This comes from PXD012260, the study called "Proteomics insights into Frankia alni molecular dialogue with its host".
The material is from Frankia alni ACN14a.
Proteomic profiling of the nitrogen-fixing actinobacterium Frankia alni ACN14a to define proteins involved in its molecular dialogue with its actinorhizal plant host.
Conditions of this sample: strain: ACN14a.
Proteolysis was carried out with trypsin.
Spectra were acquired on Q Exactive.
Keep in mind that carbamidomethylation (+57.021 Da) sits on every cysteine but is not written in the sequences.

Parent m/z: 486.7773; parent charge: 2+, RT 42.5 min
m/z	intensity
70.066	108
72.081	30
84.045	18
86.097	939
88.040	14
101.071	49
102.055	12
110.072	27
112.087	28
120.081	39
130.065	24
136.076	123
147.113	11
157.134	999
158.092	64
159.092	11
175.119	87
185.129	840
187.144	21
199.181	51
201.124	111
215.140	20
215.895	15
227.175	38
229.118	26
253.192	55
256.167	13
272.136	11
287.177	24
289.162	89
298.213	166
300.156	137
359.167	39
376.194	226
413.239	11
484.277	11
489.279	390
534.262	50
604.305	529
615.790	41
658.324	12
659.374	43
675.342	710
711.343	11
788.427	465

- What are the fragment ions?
  175.119 (y1 +R), 289.162 (y3 +GG), 376.194 (y4 +S), 489.279 (y5 +L), 604.305 (y6 +D), 675.342 (y7 +A), 788.427 (y8 +L), 185.129 (b2 +AL), 298.213 (b3 +L), 484.277 (b5 +AD), 158.092 (y1-NH3), 272.136 (y3-NH3), 359.167 (y4-NH3), 157.134 (a2), 199.181 (internal-LL-CO), 201.124 (internal-LS), 227.175 (internal-LL), 229.118 (internal-DL), 300.156 (internal-LAD), 413.239 (internal-LLAD), 86.097 (immonium L/I), 88.040 (immonium D), 112.087 (immonium R-NH3)

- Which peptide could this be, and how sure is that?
  ALLADLSGGR (99%)

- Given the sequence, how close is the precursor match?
  The calculated m/z comes out at 486.7773, for an error of +0.1 ppm.